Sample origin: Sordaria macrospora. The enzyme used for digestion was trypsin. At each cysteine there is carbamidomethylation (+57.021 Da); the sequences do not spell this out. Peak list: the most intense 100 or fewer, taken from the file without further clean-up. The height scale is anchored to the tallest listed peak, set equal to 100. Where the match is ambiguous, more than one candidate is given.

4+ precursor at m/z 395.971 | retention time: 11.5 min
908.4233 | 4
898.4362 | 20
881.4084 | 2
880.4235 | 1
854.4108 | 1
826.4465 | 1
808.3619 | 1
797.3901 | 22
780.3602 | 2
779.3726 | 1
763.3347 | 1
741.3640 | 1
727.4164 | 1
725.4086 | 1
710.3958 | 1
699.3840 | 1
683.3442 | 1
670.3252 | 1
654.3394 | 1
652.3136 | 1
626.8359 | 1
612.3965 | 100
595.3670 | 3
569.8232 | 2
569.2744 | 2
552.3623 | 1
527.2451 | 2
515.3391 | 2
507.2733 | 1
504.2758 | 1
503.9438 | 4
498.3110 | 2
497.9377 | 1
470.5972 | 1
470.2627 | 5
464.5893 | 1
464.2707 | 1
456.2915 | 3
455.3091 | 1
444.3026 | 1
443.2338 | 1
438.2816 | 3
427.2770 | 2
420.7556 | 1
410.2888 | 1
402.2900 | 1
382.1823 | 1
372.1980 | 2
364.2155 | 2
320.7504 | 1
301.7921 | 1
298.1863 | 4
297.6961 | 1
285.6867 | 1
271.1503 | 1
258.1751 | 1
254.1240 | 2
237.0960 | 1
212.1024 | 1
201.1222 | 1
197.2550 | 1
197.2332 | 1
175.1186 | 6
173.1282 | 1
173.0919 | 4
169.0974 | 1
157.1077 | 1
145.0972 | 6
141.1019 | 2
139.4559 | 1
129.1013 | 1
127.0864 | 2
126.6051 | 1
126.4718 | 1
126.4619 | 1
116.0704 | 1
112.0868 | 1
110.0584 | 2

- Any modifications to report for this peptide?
  Negative.

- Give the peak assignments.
  112.0868 imm R-NH3, 141.1019 int(PA-CO), 145.0972 a(2)+, 157.1077 y(1)-H2O+, 169.0974 int(PA), 173.0919 b(2)+, 173.1282 int(SI-CO), 175.1186 y(1)+, 201.1222 int(SI), 212.1024 int(PN), 258.1751 y(4)++, 271.1503 int(NR), 298.1863 y(5)-NH3++, 364.2155 y(6)++, 372.1980 int(TNR), 420.7556 y(7)++, 427.2770 y(3)-NH3+, 438.2816 int(PALR), 443.2338 b(4)+, 444.3026 y(3)+, 464.2707 y(8)++, 470.2627 y(12)+++, 470.5972 y(12)+++ iso1, 498.3110 y(4)-NH3+, 503.9438 y(13)+++, 504.2758 y(13)+++ iso1, 515.3391 y(4)+, 527.2451 int(PNSID), 569.8232 y(10)++, 595.3670 y(5)-NH3+, 612.3965 y(5)+, 654.3394 b(6)+, 710.3958 y(6)-NH3+, 727.4164 y(6)+, 741.3640 b(7)+

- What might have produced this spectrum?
  #1 ATNRPNSIDPALRR, probability 0.99

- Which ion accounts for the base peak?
  It is y(5)+ at m/z 612.3965: the last 5 residues (PALRR), charge 1+.

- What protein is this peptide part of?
  CDC48 protein (SMACR_00109, A0A8S8ZNS3), residues 366 to 379.